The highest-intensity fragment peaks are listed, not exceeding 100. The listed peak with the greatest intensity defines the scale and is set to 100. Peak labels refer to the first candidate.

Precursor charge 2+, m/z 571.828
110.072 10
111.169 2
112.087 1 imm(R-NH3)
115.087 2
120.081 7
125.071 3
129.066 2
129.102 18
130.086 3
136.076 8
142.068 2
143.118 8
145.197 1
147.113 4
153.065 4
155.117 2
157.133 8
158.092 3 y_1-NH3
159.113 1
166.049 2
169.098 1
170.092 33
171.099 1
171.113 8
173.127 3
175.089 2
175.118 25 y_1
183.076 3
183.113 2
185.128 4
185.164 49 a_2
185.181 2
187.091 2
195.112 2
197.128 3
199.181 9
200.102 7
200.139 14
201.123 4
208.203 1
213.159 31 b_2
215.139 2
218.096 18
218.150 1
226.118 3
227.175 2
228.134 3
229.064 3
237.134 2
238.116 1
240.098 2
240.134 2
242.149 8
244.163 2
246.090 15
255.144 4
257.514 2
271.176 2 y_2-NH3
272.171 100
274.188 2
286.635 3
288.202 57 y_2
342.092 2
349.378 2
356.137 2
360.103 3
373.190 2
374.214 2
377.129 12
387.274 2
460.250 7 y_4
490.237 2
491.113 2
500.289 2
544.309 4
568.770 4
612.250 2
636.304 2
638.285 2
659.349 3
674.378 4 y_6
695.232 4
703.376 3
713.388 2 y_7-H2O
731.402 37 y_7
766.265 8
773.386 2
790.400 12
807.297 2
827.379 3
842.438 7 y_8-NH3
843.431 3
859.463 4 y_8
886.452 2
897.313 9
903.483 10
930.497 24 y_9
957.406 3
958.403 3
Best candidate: VLAQGTLGDLR [99%]
Chemical formula: C49H87N15O16; Calculated mass: 1141.6455 Da; Intensity explained: 35%; Observed mass: 1141.641 Da

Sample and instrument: Sample origin: Homo sapiens. Which fragmentation method? HCD.